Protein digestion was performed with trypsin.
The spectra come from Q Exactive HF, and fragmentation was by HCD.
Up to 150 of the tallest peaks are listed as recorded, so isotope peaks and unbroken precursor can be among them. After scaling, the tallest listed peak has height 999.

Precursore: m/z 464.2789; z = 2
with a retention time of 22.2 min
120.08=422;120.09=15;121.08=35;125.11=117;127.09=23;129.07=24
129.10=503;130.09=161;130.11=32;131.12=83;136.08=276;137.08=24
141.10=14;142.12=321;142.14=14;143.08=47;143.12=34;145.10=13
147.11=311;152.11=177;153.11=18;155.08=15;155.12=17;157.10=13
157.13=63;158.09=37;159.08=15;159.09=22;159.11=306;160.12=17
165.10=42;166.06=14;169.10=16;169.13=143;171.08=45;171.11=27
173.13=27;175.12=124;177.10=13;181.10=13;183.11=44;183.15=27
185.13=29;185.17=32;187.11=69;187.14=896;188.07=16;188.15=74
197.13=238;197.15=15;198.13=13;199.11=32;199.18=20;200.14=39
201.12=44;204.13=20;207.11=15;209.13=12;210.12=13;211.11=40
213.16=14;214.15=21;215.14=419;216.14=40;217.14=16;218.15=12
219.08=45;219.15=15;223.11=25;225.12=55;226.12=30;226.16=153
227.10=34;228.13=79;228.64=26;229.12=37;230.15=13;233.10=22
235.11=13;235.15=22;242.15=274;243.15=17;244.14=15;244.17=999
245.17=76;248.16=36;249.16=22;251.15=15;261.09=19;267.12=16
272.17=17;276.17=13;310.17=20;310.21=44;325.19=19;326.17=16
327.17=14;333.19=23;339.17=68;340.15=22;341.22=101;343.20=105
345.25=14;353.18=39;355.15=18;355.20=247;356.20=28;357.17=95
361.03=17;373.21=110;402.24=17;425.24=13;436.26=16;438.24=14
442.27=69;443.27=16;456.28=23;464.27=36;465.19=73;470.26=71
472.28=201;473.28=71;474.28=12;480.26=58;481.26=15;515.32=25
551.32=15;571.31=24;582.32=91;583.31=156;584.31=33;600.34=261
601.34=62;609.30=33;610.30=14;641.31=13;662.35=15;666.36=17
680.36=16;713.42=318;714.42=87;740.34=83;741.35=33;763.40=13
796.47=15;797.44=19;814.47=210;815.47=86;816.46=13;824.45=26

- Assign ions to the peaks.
  y1-H2O	129.10
y1-NH3	130.09
y1-H2O 13C	130.11
y1	147.11
a2	187.14
a2 13C	188.15
b2-H2O	197.13
b2-H2O 13C	198.13
EP-CO internal	199.11
QV-CO internal	200.14
VE-CO internal	201.12
VE-H2O internal	211.11
IQ-CO internal	214.15
b2	215.14
b2 13C	216.14
y2-H2O	226.16
EP internal	227.10
QV internal	228.13
VE internal	229.12
IQ internal	242.15
IQ internal 13C	243.15
y2	244.17
y2 13C	245.17
b3-H2O	310.21
TIQ-H2O internal	325.19
QVE-H2O internal	339.17
IQV internal	341.22
TIQ internal	343.20
y3-H2O	355.20
y3-H2O 13C	356.20
QVE internal	357.17
y3	373.21
TIQV internal	442.27
TIQV internal 13C	443.27
b4	456.28
IQVE internal	470.26
y4	472.28
y4 13C	473.28
y4 13C2	474.28
y5-H2O	582.32
y5-NH3	583.31
y5-NH3 13C	584.31
y5	600.34
y5 13C	601.34
y6	713.42
y6 13C	714.42
y7-NH3	797.44
y7	814.47
y7 13C	815.47

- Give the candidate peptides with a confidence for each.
  LTIQVEPK (confidence 0.99)

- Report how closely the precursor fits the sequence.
  The error is -0.5 ppm relative to the theoretical m/z of 464.2791.

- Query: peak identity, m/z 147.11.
  The ion at m/z 147.11 is y1, corresponding to the last residue (K), charge 1+.

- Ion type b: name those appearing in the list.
  b2 and b4.

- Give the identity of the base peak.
  That peak, m/z 244.17, is y2: the last 2 residues (PK), charge 1+.